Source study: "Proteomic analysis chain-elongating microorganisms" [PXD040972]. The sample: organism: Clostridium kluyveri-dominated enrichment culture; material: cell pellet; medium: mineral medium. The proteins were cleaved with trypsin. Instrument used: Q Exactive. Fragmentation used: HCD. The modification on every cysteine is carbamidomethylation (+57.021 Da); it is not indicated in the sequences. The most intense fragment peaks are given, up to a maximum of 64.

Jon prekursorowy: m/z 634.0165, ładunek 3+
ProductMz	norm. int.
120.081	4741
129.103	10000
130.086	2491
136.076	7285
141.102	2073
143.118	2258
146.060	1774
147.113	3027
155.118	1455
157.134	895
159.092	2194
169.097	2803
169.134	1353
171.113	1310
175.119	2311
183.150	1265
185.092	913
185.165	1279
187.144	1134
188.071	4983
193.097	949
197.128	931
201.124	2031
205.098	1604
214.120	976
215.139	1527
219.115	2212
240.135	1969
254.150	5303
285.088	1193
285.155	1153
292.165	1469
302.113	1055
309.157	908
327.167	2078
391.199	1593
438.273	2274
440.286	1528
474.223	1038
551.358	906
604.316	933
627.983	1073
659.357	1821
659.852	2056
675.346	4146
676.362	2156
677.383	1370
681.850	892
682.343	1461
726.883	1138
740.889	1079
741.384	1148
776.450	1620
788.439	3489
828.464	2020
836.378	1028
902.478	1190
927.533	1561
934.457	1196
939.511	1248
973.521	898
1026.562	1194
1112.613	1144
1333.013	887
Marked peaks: 147.11 y1 +K | 438.27 y3 +YK | 551.36 y4 +I | 828.46 y6 +NY | 927.53 y7 +V | 1112.61 y9 +NA | 677.38 y12(2+) +GAI | 604.32 b6 | 675.35 b7 +A | 788.44 b8 +I | 902.48 b9 +N | 973.52 b10 +A | 129.10 y1-H2O | 130.09 y1-NH3 | 285.16 int. NAV | 391.20 int. NYI | 120.08 imm F | 136.08 imm Y
Matches: {"KAFAEGAINAVNYIYKK": "99%"}
Precursor error: +1.2 ppm
Explained intensity: 40%
Bond coverage: 10 of 16
Order taken from the database: K1-E5, N12-Y13, Y15-K16